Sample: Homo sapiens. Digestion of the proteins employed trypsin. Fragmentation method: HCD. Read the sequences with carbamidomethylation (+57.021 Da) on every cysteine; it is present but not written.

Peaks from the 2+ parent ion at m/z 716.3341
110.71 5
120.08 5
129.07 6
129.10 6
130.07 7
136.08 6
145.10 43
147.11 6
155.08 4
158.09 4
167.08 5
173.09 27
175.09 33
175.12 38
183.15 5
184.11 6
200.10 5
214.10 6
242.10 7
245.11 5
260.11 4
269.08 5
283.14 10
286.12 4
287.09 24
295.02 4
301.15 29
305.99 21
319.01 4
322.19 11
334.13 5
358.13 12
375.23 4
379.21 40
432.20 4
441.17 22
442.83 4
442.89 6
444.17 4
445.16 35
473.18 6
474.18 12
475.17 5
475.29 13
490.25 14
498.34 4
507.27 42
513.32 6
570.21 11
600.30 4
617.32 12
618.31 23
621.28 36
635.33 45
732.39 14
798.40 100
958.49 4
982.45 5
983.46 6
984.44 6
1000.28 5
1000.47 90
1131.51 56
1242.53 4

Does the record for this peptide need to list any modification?
Yes, it has oxidation on W5.

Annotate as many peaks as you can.
120.08	imm F
136.08	imm Y
145.10	a2
155.08	b2-18
158.09	y1-17
173.09	b2
175.12	y1
200.10	AQ internal
260.11	QM internal
283.14	b3-18
301.15	b3
322.19	y2
334.13	MW(+15.99) internal
379.21	y3
432.20	b4
490.25	y4-17
507.27	y4
618.31	y5-17
635.33	y5
798.40	y6
983.46	y7-17
1000.47	y7
1131.51	y8

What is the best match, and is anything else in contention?
TAQMW(+15.99)YQQGFR (prob. 0.99)